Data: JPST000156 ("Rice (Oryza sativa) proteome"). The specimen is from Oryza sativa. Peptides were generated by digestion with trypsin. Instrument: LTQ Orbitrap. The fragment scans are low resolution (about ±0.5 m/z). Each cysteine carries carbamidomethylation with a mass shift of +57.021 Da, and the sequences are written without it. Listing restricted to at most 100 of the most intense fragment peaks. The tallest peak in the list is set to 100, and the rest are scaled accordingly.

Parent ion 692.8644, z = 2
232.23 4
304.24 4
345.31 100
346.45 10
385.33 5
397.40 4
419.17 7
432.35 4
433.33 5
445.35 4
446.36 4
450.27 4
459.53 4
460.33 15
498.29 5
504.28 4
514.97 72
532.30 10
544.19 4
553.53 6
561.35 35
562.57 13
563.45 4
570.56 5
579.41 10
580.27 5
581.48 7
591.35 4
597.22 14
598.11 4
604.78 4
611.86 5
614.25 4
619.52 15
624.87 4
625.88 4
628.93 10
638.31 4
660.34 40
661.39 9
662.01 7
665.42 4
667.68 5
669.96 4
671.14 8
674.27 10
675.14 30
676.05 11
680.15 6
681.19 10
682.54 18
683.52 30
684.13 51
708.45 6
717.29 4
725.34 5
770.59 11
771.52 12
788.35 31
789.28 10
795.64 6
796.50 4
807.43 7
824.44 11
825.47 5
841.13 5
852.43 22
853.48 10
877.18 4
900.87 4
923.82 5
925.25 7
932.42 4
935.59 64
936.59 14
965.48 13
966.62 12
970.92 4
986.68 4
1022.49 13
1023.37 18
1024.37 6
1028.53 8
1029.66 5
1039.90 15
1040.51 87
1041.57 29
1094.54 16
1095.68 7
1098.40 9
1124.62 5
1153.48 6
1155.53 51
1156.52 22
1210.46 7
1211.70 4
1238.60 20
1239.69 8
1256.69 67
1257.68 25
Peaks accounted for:
ion	m/z
y(2)	232.23
y(3)	345.31
y(4)	460.33
y(5)	561.35
y(6)	660.34
y(7)	788.35
y(8)	935.59
y(9)	1098.40
y(10)	1155.53
y(11)	1256.69
y(11)^2	628.93
b(4)	450.27
b(5)	597.22
b(6)	725.34
b(7)	824.44
b(9)	1040.51
b(10)	1153.48
y(7)-NH3	771.52
y(11)-H2O	1238.60
b(4)-H2O	432.35
b(4)-NH3	433.33
b(5)-H2O	579.41
b(6)-NH3	708.45
b(7)-NH3	807.43
b(9)-H2O	1022.49
b(9)-NH3	1023.37
p-H2O^2	684.13
b(5) M+1	598.11
y(6) M+1	661.39
y(7) M+1	789.28
b(7) M+1	825.47
y(8) M+1	936.59
b(9)-NH3 M+1	1024.37
b(9) M+1	1041.57
y(10) M+1	1156.52
y(11) M+1	1257.68
Best candidate: KTGYFQVTDLGR [99%]
Precursor mass error: -0.3 ppm; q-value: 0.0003; Measured neutral mass: 1383.714 Da; Order not fixed by the main ion series: G11-R12